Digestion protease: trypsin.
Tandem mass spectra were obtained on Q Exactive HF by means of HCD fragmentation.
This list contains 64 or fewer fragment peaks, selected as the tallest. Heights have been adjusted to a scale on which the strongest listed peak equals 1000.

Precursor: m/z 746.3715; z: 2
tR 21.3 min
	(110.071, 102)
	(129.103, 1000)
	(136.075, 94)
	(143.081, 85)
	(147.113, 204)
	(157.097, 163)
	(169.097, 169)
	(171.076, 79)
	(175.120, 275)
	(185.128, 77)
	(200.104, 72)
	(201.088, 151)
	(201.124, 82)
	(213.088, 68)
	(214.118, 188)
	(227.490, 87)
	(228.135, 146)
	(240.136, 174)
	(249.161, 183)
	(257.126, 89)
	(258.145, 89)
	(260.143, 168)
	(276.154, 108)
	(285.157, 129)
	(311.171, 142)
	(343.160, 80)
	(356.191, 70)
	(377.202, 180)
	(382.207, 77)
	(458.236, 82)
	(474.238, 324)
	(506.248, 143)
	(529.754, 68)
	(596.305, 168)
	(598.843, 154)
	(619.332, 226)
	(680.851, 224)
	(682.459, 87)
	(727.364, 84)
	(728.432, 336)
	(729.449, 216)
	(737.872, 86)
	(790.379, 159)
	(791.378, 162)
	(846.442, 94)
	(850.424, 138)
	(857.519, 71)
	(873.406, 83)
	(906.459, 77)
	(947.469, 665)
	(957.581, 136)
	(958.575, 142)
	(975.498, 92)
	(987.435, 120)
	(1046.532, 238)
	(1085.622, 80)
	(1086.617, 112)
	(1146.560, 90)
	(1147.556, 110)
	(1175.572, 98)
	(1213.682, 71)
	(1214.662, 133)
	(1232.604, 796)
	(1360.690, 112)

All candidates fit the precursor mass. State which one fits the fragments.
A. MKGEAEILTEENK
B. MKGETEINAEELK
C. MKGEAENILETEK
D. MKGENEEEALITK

C, MKGEAENILETEK.

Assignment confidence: 99%
Fragment annotation:
m/z 129.103: y1-H2O
m/z 147.113: y1
m/z 258.145: y2-H2O
m/z 260.143: b2
m/z 276.154: y2
m/z 377.202: y3
m/z 506.248: y4
m/z 619.332: y5
m/z 680.851: y12 2+
m/z 737.872: parent-NH3 2+
m/z 846.442: y7
m/z 873.406: b8
m/z 975.498: y8
m/z 1046.532: y9
m/z 1175.572: y10
m/z 1232.604: y11
m/z 1360.690: y12